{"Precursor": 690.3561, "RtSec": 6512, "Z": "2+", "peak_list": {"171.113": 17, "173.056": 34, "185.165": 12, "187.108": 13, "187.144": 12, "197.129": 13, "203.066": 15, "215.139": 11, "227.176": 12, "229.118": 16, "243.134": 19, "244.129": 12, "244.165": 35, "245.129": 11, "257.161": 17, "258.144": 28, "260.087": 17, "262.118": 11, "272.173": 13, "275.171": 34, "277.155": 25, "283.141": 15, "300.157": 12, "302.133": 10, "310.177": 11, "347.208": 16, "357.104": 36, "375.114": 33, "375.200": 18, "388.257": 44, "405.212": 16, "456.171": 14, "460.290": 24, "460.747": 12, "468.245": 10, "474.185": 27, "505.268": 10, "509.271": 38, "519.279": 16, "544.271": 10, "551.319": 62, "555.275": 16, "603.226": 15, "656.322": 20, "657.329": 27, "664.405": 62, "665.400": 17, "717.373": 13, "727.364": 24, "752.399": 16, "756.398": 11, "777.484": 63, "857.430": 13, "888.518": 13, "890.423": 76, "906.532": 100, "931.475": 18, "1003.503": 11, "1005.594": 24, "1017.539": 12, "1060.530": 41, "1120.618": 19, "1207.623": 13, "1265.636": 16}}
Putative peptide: GDSDVEILYLQK, secure, 99%
Mods: none
Formula: C61H98N14O22
Theoretical neutral mass: 1378.6980 Da
Explained intensity: 54%
Bonds covered: 9 of 11
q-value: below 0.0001
Species: Aquifex aeolicus
Precursor neutral mass: 1378.698 Da
Order not shown by the fragments: G1-D2, Q11-K12
Explained peaks:
173.06 b2
203.07 int(DS)
215.14 int(EI-CO)
227.18 int(IL)
229.12 int(VE)
243.13 int(EI)
257.16 y2-H2O
258.14 y2-NH3
260.09 b3
275.17 y2
277.16 int(LY)
302.13 int(SDV)
357.10 b4-H2O
375.11 b4
388.26 y3
405.21 int(YLQ)
456.17 b5-H2O
474.19 b5
519.28 int(EILY)
551.32 y4
603.23 b6
664.41 y5
777.48 y6
888.52 y7-H2O
906.53 y7
1005.59 y8
1120.62 y9

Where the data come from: Species sampled: Aquifex aeolicus. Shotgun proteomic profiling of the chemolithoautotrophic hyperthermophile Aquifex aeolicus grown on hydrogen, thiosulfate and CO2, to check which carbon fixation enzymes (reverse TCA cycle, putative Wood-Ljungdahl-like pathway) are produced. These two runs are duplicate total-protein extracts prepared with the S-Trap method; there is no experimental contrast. The sample: strain: VF5; material: cells; medium: SME mineral medium with thiosulfate under H2/CO2; time: late exponential phase; extract: total protein extract (5% SDS), S-Trap digestion. enzyme=trypsin. The instrument in this experiment was Q Exactive; ions were fragmented by HCD.